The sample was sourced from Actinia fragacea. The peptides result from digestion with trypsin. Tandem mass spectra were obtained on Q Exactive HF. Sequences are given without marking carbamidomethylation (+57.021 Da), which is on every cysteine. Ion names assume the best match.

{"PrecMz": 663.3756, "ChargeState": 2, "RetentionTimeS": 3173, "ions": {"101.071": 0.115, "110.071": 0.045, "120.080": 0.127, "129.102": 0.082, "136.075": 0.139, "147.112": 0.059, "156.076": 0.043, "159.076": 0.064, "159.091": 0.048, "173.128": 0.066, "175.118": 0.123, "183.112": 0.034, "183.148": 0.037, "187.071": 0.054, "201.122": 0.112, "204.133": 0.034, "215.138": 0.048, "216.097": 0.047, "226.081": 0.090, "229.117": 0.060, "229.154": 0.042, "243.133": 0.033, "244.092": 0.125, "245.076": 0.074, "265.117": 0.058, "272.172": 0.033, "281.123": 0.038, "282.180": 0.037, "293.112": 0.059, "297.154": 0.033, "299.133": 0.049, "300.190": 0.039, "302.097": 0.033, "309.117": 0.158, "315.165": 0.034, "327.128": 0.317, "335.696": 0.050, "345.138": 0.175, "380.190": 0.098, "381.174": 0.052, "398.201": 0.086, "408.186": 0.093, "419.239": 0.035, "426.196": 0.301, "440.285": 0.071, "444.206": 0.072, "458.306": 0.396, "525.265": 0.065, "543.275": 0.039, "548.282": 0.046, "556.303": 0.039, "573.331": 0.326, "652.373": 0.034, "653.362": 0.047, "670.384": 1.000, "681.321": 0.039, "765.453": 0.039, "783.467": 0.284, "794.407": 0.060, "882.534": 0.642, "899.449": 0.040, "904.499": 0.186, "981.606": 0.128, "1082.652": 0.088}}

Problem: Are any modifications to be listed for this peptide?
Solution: Yes. Present: deamidation on N8.

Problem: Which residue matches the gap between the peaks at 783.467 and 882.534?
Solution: Observed 99.067, residue mass 99.068, matched to valine (V).

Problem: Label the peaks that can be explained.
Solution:
m/z 175.118: y1
m/z 458.306: y4
m/z 573.331: y5
m/z 670.384: y6
m/z 335.696: y6++
m/z 783.467: y7
m/z 882.534: y8
m/z 981.606: y9
m/z 1082.652: y10
m/z 244.092: b2
m/z 345.138: b3
m/z 444.206: b4
m/z 543.275: b5
m/z 556.303: y5-NH3
m/z 653.362: y6-NH3
m/z 226.081: b2-H2O
m/z 327.128: b3-H2O
m/z 426.196: b4-H2O
m/z 525.265: b5-H2O
m/z 216.097: a2
m/z 173.128: TV-CO internal
m/z 183.112: TV-H2O internal
m/z 201.122: TV internal
m/z 282.180: TVV-H2O internal
m/z 297.154: NTV-H2O internal
m/z 300.190: TVV internal
m/z 315.165: NTV internal

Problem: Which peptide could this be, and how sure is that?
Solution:
1. ENTVVLPN[+0.9840]GILR	confident, 99%